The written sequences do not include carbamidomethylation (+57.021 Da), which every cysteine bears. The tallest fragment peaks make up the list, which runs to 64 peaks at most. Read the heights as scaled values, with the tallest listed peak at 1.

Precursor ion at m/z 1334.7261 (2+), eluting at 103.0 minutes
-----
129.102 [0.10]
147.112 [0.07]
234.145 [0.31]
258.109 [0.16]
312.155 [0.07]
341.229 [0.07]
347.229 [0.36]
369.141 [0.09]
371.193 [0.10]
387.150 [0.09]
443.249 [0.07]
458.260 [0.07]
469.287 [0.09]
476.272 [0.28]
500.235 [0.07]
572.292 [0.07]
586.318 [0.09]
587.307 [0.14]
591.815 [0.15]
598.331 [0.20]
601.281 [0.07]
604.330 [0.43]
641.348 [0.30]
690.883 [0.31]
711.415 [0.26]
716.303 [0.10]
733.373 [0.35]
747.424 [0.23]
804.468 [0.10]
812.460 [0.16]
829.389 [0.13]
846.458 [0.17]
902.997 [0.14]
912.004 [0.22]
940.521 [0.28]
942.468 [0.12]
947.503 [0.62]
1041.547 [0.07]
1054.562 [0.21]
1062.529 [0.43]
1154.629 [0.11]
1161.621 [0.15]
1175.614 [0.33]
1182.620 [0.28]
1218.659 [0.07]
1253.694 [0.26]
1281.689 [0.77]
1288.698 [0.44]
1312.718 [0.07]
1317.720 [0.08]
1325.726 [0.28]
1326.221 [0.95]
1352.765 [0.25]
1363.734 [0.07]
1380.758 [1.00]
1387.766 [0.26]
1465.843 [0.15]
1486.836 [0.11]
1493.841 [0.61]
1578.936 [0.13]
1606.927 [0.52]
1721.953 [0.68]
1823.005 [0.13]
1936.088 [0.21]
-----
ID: RALQELTQNQVVLLDTLEQEISK
Reliability: firm, 99%
Next best: none close
Precursor mass error: -2.5 ppm
From protein: Biogenesis of lysosome-related organelles complex 1 subunit 6 (Bloc1s6, Q9R0C0)
Residues: 69-91
Ions assigned: 129.102 y1-H2O; 147.112 y1; 234.145 y2; 258.109 internal-QE; 341.229 b3; 347.229 y3; 369.141 internal-EQE-H2O; 371.193 internal-LQE; 387.150 internal-EQE; 443.249 internal-LLDT; 458.260 y4-H2O; 469.287 b4; 476.272 y4; 500.235 internal-LEQE; 586.318 y5-H2O; 587.307 y5-NH3; 598.331 b5; 604.330 y5; 641.348 b11++; 690.883 b12++; 711.415 b6; 733.373 y6; 747.424 b13++; 812.460 b7; 846.458 y7; 902.997 b16-H2O++; 912.004 b16++; 940.521 b8; 947.503 y8; 1054.562 b9; 1062.529 y9; 1154.629 a10; 1161.621 b20++; 1175.614 y10; 1182.620 b10; 1253.694 a11; 1281.689 b11; 1288.698 y11; 1325.726 prec-H2O++; 1326.221 prec-NH3++; 1352.765 a12; 1363.734 b12-NH3; 1380.758 b12; 1387.766 y12; 1465.843 a13; 1486.836 y13; 1493.841 b13; 1578.936 a14; 1606.927 b14; 1721.953 b15; 1823.005 b16; 1936.088 b17

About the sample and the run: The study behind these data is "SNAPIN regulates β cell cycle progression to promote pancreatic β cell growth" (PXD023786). Taxonomy: Mus musculus. Sample details: strain: Min6; material: pancreatic beta cell line cells; treatment: anti-Flag pull-down; extract: Flag immunoprecipitation eluate. Digestion: trypsin. Instrument: Orbitrap Fusion Lumos (fragmentation by HCD).